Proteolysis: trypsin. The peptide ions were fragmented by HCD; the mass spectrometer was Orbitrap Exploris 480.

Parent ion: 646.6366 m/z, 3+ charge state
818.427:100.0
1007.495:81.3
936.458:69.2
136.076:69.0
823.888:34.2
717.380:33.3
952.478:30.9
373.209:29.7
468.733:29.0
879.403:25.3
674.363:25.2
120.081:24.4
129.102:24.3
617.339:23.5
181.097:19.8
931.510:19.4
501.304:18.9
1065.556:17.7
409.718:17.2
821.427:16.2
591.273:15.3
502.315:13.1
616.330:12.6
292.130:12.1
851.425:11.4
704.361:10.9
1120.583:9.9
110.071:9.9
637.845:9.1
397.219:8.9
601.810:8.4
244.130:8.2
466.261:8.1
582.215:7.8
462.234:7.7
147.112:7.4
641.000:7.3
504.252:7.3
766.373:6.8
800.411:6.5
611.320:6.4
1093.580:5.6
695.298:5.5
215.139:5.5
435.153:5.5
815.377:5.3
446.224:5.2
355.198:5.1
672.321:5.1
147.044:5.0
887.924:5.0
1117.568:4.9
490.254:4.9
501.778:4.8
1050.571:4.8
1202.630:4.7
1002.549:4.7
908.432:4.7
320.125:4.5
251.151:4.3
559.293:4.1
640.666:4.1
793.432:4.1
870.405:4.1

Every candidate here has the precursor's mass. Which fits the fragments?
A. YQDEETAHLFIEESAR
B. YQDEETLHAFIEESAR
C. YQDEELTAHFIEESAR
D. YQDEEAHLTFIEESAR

Answer: D, YQDEEAHLTFIEESAR. The counts of b and y ions that match are 8 for A, 8 for B, 8 for C and 12 for D.

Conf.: confident
Annotated peaks:
  462.234 y(4)
  591.273 y(5)
  704.361 y(6)
  851.425 y(7)
  952.478 y(8)
  1065.556 y(9)
  1202.630 y(10)
  601.810 y(10) 2+
  766.373 y(13) 2+
  823.888 y(14) 2+
  887.924 y(15) 2+
  292.130 b(2)
  815.377 y(14)-NH3 2+
  879.403 y(15)-NH3 2+
  110.071 Imm-H
  120.081 Imm-F
  136.076 Imm-Y